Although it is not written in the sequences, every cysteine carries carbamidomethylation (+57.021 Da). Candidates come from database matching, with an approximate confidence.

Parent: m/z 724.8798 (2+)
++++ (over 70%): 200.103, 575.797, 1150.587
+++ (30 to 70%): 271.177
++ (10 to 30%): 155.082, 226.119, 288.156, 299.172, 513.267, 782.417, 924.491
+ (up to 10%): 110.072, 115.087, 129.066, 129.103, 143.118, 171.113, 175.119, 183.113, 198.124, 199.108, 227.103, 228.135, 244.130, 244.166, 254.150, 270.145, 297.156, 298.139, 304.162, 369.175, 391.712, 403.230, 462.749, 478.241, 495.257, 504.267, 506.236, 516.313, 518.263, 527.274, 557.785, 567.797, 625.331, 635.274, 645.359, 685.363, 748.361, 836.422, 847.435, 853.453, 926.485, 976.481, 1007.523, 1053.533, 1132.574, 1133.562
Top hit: AGAVPEAAHEIVER
Reliability: 0.99
Not ruled out: n/a
Mods: none
Chemical formula: C62H101N19O21
Calculated mass: 1447.7419 Da
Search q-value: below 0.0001
Species: Frankia alni
Observed mass: 1447.745 Da
Order taken from the database: A1-G2
Peak labels:
mz,ion
175.119,y1
304.162,y2
403.230,y3
516.313,y4
645.359,y5
782.417,y6
853.453,y7
924.491,y8
462.749,y8^2
1053.533,y9
527.274,y9^2
1150.587,y10
575.797,y10^2
625.331,y11^2
129.066,b2
200.103,b3
299.172,b4
836.422,y7-17
518.263,y9-18^2
1132.574,y10-18
1133.562,y10-17
271.177,a4
143.118,int AV-28
171.113,int AV
199.108,int PE-28
227.103,int PE
228.135,int GAV
298.139,int PEA
369.175,int PEAA
506.236,int PEAAH
110.072,imm(H)

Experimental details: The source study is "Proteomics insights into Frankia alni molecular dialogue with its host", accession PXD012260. The sample was sourced from Frankia alni ACN14a. Conditions of this sample: strain: ACN14a. Peptides were produced with trypsin as the protease. Data acquired on Q Exactive.